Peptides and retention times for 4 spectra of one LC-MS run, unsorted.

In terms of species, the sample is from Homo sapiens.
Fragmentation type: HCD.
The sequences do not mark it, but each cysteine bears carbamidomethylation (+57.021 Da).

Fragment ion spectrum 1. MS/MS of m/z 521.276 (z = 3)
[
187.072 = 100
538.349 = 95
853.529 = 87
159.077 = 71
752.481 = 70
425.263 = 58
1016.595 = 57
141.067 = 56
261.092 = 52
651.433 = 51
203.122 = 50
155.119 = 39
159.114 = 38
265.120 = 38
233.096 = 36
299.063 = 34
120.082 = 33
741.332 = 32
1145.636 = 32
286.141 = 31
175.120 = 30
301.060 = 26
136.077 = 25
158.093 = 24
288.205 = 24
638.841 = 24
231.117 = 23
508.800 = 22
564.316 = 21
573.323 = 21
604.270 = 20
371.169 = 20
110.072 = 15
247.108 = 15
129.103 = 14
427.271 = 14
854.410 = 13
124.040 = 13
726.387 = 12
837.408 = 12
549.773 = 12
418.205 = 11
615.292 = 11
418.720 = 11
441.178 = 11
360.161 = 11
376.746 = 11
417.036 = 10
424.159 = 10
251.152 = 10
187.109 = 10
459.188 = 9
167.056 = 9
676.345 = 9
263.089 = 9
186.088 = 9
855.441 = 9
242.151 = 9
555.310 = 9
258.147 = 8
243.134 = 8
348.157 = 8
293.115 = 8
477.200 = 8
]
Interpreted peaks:
187.07,b2
538.35,y4
853.53,y7
159.08,a2
752.48,y6
425.26,y3
1016.60,y8
261.09,int. ME
651.43,y5
203.12,int. VM-CO
265.12,int. YT
233.10,int. ME-CO
1145.64,y9
286.14,b3
175.12,y1
136.08,Imm-Y
158.09,y1-NH3
288.21,y2
638.84,y10^2
231.12,int. VM
508.80,y8^2
564.32,y9-H2O^2
573.32,y9^2
110.07,Imm-H
247.11,int. YT-H2O
427.27,y7^2
360.16,int. EVM
376.75,y6^2
251.15,int. LH
258.15,a3
293.12,int. EY
ID: GEVMEYTTILHLR
Assignment confidence: near certain
tR = 52.7 min

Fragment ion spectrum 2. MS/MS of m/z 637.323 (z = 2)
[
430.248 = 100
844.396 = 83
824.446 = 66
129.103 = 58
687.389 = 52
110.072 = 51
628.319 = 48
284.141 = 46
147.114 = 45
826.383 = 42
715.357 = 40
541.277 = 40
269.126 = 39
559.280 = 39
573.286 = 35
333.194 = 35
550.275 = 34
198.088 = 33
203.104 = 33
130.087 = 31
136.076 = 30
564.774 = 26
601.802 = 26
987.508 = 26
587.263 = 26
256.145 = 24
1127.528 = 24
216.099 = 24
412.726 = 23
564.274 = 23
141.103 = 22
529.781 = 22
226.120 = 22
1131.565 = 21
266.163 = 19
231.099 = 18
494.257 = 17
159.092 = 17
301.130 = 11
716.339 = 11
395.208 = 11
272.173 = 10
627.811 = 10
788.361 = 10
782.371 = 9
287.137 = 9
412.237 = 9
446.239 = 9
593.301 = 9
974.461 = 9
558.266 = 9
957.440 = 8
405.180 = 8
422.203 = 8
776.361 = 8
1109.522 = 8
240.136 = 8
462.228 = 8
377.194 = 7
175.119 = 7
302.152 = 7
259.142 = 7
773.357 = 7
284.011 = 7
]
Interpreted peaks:
430.25,y3
844.40,b8
824.45,y6
129.10,y1-H2O
687.39,y5
110.07,Imm-H
628.32,parent-H2O^2
284.14,int. PW
147.11,y1
826.38,b8-H2O
715.36,b7
541.28,y4-H2O
269.13,b4-H2O
559.28,y4
573.29,y9^2
333.19,y2
198.09,b3-H2O
130.09,y1-NH3
136.08,Imm-Y
564.77,y9-NH3^2
601.80,y10^2
987.51,y7
587.26,b6
256.15,int. PW-CO
1127.53,b10
216.10,b3
412.73,y6^2
564.27,b10^2
529.78,y8^2
266.16,int. HK
494.26,y7^2
159.09,Imm-W
301.13,int. YH
395.21,int. HKE
287.14,b4
412.24,y3-H2O
593.30,y10-NH3^2
1109.52,b10-H2O
462.23,b9-H2O^2
377.19,int. HKE-H2O
259.14,a4
ID: AGSAYHKEPWK
Assignment confidence: near certain
tR = 31.8 min

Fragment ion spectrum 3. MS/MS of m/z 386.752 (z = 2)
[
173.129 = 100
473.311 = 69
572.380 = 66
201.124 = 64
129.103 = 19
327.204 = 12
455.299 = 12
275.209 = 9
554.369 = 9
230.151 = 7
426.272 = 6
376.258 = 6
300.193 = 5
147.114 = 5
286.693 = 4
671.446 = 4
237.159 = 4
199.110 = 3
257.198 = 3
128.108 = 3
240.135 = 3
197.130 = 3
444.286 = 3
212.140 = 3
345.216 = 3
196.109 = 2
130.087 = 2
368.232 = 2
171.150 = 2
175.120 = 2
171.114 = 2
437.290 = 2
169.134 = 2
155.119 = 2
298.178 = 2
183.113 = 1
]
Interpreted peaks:
173.13,a2
473.31,y4
572.38,y5
201.12,b2
129.10,y1-H2O
327.20,int. PTK
455.30,y4-H2O
275.21,y2
554.37,y5-H2O
230.15,int. TK
426.27,int. VPTK
376.26,y3
300.19,b3
147.11,y1
286.69,y5^2
671.45,y6
237.16,y4^2
199.11,int. PT
257.20,y2-H2O
197.13,int. VP
212.14,int. TK-H2O
130.09,y1-NH3
171.11,int. PT-CO
169.13,int. VP-CO
298.18,int. VPT
183.11,b2-H2O
ID: TVVPTKK
Assignment confidence: near certain
tR = 20.4 min

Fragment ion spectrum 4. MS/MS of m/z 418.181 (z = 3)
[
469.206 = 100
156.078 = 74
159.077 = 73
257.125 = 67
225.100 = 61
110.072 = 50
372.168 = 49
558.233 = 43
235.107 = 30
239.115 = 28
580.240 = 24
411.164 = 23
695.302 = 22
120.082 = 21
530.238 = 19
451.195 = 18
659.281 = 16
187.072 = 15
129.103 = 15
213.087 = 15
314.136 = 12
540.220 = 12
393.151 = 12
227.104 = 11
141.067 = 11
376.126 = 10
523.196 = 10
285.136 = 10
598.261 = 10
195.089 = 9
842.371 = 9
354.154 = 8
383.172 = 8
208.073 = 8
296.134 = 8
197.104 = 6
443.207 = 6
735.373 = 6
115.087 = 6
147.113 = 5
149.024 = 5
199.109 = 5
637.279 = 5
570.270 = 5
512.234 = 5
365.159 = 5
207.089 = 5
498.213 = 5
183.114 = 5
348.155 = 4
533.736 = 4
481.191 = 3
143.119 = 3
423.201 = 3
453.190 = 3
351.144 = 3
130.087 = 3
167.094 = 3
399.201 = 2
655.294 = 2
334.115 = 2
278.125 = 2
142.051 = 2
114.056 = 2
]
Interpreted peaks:
469.21,y4
156.08,y1
159.08,a2
257.13,y2
225.10,int. SH
110.07,Imm-H
372.17,int. SHF
558.23,b5
235.11,y4^2
239.12,y2-H2O
580.24,y5-H2O
411.16,b4
695.30,y6
120.08,Imm-F
530.24,a5
451.20,y4-H2O
187.07,b2
213.09,int. PD
314.14,int. PDT
540.22,b5-H2O
393.15,b4-H2O
227.10,int. PE
285.14,int. HF
842.37,y7
383.17,a4
197.10,int. SH-CO
443.21,int. ASHF
199.11,int. PE-CO
637.28,b6-H2O
207.09,int. SH-H2O
348.16,y6^2
533.74,y9^2
ID: DASHFPEPDTH
Assignment confidence: near certain
tR = 28.5 min